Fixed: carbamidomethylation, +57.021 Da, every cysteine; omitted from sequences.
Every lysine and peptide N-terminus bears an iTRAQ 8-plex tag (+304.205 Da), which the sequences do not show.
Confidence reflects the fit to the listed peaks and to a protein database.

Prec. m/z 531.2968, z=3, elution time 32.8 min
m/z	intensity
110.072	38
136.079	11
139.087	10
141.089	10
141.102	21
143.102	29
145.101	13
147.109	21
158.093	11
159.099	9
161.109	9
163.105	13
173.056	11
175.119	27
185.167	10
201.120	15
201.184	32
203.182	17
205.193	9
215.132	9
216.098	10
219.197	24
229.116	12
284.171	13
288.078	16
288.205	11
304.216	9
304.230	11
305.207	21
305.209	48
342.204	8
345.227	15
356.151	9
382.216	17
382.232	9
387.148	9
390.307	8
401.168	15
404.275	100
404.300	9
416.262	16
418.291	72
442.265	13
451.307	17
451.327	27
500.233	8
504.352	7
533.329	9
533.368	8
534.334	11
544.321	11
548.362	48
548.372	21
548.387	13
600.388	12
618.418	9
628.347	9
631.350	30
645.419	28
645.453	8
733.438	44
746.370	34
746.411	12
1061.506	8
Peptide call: ILSDIDSQAGLR, 0.50; LLSDIDSQAGLR, 0.50
Measured neutral mass: 1590.869 Da
What each peak is for the first candidate: 418.291 -> b1 | 733.438 -> b4 | 746.370 -> y7 | 631.350 -> y6 | 175.119 -> y1 | 416.262 -> y4 | 345.227 -> y3 | 544.321 -> y5 | 158.093 -> y1-NH3 | 288.205 -> y2 | 618.418 -> b3 | 390.307 -> a1 | 1061.506 -> y10

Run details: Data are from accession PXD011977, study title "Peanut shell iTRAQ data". The origin of the sample is Arachis hypogaea. Proteolysis: trypsin. The mass spectrometer was TripleTOF 5600.